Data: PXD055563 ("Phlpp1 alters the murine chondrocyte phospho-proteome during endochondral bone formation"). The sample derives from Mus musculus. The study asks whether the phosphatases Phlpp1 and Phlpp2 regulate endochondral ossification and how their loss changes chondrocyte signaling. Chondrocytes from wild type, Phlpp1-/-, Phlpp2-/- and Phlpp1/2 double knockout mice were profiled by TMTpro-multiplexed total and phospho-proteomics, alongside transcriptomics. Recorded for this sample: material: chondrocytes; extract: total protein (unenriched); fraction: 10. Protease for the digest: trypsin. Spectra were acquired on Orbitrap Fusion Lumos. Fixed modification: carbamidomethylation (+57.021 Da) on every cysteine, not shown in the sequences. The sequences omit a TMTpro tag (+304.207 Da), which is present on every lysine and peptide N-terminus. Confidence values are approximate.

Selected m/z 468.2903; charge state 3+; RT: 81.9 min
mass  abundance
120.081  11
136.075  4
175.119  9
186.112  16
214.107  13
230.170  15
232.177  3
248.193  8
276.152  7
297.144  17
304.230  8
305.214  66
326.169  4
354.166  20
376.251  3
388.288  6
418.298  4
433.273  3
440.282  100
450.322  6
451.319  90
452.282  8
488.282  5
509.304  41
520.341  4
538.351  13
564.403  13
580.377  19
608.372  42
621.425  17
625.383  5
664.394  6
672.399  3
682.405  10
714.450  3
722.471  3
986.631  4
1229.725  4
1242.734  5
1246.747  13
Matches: {"FGVLGSSK": 0.99}
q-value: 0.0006
Protein's organism: Mus musculus
Observed mass: 1401.849 Da
Stretches of unproven order: none
Ions assigned:
120.081: F immonium
305.214: cleaved tag
451.319: y1
452.282: b1
509.304: b2
520.341: y2-H2O
538.351: y2
580.377: a3
608.372: b3
625.383: y3
664.394: y4-H2O
682.405: y4